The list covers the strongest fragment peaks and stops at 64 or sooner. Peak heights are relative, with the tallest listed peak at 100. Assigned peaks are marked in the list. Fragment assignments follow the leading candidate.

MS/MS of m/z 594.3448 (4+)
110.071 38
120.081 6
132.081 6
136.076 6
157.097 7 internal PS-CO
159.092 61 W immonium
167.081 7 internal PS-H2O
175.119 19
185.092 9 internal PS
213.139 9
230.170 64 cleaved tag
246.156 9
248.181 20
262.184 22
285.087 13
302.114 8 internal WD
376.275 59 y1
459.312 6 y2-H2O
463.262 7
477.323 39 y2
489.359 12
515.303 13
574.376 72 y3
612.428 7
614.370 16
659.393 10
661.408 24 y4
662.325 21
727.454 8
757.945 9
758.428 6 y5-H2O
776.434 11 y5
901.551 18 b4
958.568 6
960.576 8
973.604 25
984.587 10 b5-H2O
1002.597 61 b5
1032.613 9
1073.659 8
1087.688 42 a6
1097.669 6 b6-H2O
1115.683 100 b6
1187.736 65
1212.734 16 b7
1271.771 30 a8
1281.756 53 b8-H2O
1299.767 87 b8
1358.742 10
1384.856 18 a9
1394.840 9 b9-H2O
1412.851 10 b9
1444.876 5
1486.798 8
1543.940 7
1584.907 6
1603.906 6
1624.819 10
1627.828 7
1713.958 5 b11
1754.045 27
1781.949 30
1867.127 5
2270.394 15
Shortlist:
1. [TMT6plex]-GQK[TMT6plex]ETLPSIWDSPTK[TMT6plex], 99%
Modifications: a TMT 6/10/11-plex tag on the N-terminus, a TMT 6/10/11-plex tag on K3 and a TMT 6/10/11-plex tag on K15
Error: -0.5 ppm
Intensity explained: 62%
Bond coverage: 11 of 14
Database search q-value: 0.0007
Protein match: Dolichyl-phosphate beta-glucosyltransferase (ALG5, Q9Y673)
Neutral mass: 2373.350 Da
Order not shown by the fragments: G1-E4

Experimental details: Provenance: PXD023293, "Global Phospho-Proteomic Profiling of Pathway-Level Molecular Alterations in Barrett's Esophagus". The sample was taken from Homo sapiens. Sample conditions: material: esophageal biopsy; multiplexed: Barrett's esophagus, paired adjacent normal and non-Barrett's control biopsies. The proteins underwent trypsin digestion. The mass spectrometer used for acquisition was Q Exactive HF-X. Multiply charged fragments may be listed at their singly charged m/z, since the data were charge-deconvoluted.